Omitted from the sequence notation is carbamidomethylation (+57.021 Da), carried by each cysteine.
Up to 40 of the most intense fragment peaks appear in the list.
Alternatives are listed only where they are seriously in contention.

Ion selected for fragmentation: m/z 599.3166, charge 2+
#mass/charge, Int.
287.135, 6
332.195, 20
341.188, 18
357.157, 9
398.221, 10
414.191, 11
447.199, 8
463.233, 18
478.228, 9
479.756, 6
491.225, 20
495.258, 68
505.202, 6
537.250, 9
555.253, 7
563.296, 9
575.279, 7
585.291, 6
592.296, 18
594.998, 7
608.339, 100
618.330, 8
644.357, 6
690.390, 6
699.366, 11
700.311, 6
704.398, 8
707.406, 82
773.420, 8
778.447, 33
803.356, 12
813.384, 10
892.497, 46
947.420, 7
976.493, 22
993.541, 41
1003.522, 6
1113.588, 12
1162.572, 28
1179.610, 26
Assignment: GFTNAVLYNAK
Conf.: 99%
Calculated monoisotopic mass: 1196.6190 Da
Error: -0.3 ppm
Backbone bonds with an ion: 7 of 10
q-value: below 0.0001
Protein match: Outer membrane receptor proteins, mostly Fe transport (SAMN05444388_113112, A0A1M5UEQ7)
Residues: 751-761
Taxon: Flavobacterium johnsoniae
Observed mass: 1196.619 Da
Identified fragments:
| m/z | ion |
|---|---|
| 608.34 | y5 |
| 707.41 | y6 |
| 495.26 | y4 |
| 892.50 | y8 |
| 993.54 | y9 |
| 778.45 | y7 |
| 976.49 | y9-NH3 |
| 332.20 | y3 |
| 491.23 | b5 |
| 463.23 | a5 |
| 478.23 | y4-NH3 |
| 690.39 | y6-NH3 |
| 287.14 | TNA internal |

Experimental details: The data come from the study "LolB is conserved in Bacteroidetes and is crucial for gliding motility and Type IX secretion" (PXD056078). Biological source: Flavobacterium johnsoniae. Outer membrane fractions of Flavobacterium johnsoniae wild type and lolA1 or lolB1 deletion strains grown in rich CYE medium were compared by label-free proteomics. The aim was to see which outer membrane proteins and lipoproteins, especially gliding and Type IX secretion components, depend on LolA1 and LolB1. Digestion: trypsin. These spectra were measured on timsTOF Pro.